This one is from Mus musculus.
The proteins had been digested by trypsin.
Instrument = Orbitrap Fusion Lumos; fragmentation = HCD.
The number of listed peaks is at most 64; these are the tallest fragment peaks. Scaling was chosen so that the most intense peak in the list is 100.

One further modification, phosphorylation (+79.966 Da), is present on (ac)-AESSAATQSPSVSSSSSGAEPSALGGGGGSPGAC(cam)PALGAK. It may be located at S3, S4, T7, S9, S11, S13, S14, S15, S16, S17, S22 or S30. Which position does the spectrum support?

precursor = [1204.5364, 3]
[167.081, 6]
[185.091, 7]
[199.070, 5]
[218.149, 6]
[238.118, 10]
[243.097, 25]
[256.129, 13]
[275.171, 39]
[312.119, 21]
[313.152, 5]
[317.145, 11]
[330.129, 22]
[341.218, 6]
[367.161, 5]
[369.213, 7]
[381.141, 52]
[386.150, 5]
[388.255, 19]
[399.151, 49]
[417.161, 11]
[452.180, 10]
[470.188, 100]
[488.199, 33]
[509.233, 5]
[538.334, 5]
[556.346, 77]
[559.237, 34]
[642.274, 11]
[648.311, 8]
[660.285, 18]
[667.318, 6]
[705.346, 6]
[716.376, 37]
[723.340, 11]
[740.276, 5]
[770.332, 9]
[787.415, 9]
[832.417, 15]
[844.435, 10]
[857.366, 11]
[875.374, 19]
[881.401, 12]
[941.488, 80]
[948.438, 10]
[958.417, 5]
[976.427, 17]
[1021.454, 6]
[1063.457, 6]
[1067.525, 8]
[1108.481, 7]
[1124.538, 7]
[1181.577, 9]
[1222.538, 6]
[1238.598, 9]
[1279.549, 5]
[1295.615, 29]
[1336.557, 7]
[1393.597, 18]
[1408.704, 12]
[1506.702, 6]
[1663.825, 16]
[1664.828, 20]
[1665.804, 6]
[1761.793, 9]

site: S30 | peptide: (ac)-AESSAATQSPSVSSSSSGAEPSALGGGGGS(ph)PGAC(cam)PALGAK. Putting the modification on S30 matches y11 at 1108.481, y13 at 1222.538 and y16 at 1393.597; putting it on S22 does not. Supporting ion data: y20^2+ at 881.401, y16 at 1393.597 and y20 at 1761.793. Fit: S30, not S17. ion(s): y20^2+ at 881.401, y16 at 1393.597 and y20 at 1761.793 | fits: S30 | does not fit: S16.

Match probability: 99%
Marked peaks: SP-H2O internal (167.081), SP internal (185.091), y2 (218.149), PSA-H2O internal (238.118), b2 (243.097), PSA internal (256.129), y3 (275.171), b3-H2O (312.119), QSP internal (313.152), TQS internal (317.145), b3 (330.129), PSAL internal (369.213), PGAC(cam) internal (386.150), y4 (388.255), b4-H2O (399.151), b4 (417.161), b5-H2O (470.188), b5 (488.199), y6 (556.346), b6 (559.237), b7-H2O (642.274), y16-H3PO4^2+ (648.311), b7 (660.285), y7 (716.376), b8-H2O (770.332), y8 (787.415), y20-H3PO4^2+ (832.417), y9 (844.435), b9-H2O (857.366), b9 (875.374), y20^2+ (881.401), y10 (941.488), y12-H3PO4 (1067.525), y11 (1108.481), y14-H3PO4 (1181.577), y13 (1222.538), y15-H3PO4 (1238.598), y14 (1279.549), y16-H3PO4 (1295.615), y16 (1393.597), y17-H3PO4 (1408.704), y20-H3PO4 (1663.825), y20-H3PO4 13C (1664.828), y20 (1761.793)